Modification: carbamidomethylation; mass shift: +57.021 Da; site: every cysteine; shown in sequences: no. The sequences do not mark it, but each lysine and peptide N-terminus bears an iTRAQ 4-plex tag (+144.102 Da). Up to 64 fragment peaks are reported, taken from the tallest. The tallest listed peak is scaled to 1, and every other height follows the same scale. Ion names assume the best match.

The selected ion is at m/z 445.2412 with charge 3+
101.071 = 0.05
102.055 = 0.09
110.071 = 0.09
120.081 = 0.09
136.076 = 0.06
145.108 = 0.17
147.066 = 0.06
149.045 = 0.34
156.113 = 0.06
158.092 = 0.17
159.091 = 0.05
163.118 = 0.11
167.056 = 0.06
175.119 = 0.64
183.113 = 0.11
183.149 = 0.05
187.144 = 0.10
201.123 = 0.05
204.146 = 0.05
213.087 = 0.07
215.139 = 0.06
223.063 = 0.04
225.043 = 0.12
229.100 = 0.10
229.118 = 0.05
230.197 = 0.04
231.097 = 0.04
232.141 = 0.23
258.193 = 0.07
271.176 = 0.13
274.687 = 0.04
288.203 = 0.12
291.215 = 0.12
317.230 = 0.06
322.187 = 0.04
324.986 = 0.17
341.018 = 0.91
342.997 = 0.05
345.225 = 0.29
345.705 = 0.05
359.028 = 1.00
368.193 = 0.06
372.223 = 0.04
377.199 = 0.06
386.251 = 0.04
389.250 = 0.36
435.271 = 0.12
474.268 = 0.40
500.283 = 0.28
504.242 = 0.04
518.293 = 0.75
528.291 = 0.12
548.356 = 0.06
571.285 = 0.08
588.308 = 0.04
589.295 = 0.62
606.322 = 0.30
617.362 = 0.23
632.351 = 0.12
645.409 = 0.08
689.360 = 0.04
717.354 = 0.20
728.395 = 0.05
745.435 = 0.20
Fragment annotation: 175.119 y1 +R, 288.203 y2 +L, 389.250 y3 +T, 518.293 y4 +E, 617.362 y5 +V, 368.193 y9+++, 232.141 b1 +S, 345.225 b2 +L, 474.268 b3 +E, 589.295 b4 +D, 717.354 b5 +Q, 158.092 y1-NH3, 271.176 y2-NH3, 372.223 y3-NH3, 500.283 y4-H2O, 728.395 y6-NH3, 571.285 b4-H2O, 204.146 a1, 317.230 a2, 689.360 a5, 187.144 internal TL-CO, 201.123 internal VE-CO, 213.087 internal ET-H2O, 215.139 internal TL, 229.118 internal VE, 231.097 internal ET, 101.071 imm Q, 102.055 imm E, 145.108 cleaved tag
Assignment: SLEDQVETLR
ID confidence: 0.99
Modifications: only the fixed ones; Monoisotopic mass: 1332.7007 Da; Precursor error: +0.8 ppm; Bonds covered: 9 of 9; Protein: Glucosidase 2 subunit beta (Prkcsh, O08795); Neutral mass: 1332.702 Da

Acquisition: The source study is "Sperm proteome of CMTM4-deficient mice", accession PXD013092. The material is from Mus musculus. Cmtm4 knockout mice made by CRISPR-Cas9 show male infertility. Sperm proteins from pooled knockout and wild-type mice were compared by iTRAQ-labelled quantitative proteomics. Sample conditions: material: sperm; itraq mix: Cmtm4 knockout and wild type. Digest: trypsin. Recorded on Q Exactive.